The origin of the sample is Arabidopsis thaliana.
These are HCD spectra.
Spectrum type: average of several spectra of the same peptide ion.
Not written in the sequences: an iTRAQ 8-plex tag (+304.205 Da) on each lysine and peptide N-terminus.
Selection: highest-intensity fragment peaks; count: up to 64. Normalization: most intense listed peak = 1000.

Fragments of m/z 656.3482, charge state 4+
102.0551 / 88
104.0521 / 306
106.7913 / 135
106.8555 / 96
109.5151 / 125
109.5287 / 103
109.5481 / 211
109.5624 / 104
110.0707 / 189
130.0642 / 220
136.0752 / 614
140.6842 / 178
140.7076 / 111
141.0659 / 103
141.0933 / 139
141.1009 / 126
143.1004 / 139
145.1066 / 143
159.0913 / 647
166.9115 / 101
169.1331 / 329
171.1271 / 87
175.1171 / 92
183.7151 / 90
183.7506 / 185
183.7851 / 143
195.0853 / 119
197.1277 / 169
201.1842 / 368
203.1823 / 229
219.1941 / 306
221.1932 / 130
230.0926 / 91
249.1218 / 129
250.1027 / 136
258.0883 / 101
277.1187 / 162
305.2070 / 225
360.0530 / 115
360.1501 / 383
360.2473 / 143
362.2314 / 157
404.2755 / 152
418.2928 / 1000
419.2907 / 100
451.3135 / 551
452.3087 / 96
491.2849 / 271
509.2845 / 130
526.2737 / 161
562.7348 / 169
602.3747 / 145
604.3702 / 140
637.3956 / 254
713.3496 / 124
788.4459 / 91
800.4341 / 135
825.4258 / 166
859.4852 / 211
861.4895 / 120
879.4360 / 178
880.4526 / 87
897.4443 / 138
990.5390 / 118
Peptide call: LPSWAMFEMGTAPVYWK, probability 0.99
Chemical formula: C111[13C]14H184N26[15N]2O29S2
From protein: Protein POST-ILLUMINATION CHLOROPHYLL FLUORESCENCE INCREASE, chloroplastic (PIFI, Q9LVZ5)
Location: 64-80
Peak labels: 102.0551 immonium E; 104.0521 immonium M; 136.0752 immonium Y; 159.0913 immonium W; 305.2070 whole tag; 418.2928 b1; 419.2907 b1 M+1; 451.3135 y1; 452.3087 y1 M+1; 602.3747 b3; 637.3956 y2; 788.4459 b4; 800.4341 y3; 859.4852 b5; 990.5390 b6